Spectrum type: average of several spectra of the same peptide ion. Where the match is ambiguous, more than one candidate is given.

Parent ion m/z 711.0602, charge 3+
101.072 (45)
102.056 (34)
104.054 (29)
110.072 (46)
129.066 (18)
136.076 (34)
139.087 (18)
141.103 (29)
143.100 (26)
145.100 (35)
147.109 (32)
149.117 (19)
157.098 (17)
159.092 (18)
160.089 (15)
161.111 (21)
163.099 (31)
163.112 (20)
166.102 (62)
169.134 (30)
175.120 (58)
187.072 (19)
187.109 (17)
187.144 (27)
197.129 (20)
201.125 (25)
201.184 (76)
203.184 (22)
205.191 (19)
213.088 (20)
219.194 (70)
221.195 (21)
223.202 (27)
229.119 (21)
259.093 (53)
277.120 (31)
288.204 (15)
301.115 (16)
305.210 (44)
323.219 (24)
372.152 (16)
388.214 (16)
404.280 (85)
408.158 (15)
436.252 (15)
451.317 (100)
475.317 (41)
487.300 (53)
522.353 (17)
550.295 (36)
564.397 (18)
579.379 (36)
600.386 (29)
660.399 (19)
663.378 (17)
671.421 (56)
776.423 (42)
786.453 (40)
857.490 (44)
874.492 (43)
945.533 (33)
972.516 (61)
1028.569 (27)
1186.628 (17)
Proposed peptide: (itraq8)-VAGQDVATLDADALAQLR
Est. probability: 99%
PTMs: an iTRAQ 8-plex tag on the N-terminus; Calculated mass: 2130.1588 Da; Protein match: Macrolide export ATP-binding/permease protein MacB (macB, P75831); Residues: 67-84; Order not fixed by the main ion series: G3-Q4, D5-V6, T8-L9, A15-Q16
Fragment matches: b1 = 404.280; y9 = 972.516; y1 = 175.120; y6 = 671.421; y4 = 487.300; imm(Q) = 101.072; y8 = 857.490; tag ion = 305.210; b6 = 874.492; b2 = 475.317; y7 = 786.453; b7 = 945.533; y5 = 600.386; b8-18 = 1028.569; b4 = 660.399; y11 = 1186.628; int(AGQD) = 372.152; int(GQD) = 301.115; y2 = 288.204

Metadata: Sample species: Escherichia coli. Fragmentation used: HCD.